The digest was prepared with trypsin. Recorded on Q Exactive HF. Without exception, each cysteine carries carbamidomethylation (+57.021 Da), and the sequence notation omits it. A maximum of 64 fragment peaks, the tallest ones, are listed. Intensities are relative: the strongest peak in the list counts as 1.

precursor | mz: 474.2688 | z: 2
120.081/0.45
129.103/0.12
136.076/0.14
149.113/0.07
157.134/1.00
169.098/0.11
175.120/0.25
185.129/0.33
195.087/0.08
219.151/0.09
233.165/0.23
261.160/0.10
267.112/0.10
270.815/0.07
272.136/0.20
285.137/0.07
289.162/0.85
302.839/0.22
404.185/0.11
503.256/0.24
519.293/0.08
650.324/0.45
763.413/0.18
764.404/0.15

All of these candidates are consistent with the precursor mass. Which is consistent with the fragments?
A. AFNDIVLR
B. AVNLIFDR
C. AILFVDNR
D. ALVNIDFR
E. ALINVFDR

Answer C: AILFVDNR.

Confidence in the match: almost certain
Ions assigned: {"120.081": "imm(F)", "157.134": "a2", "175.120": "y1", "185.129": "b2", "233.165": "internal LF-CO", "261.160": "internal LF", "272.136": "y2-NH3", "289.162": "y2", "404.185": "y3", "503.256": "y4", "650.324": "y5", "763.413": "y6"}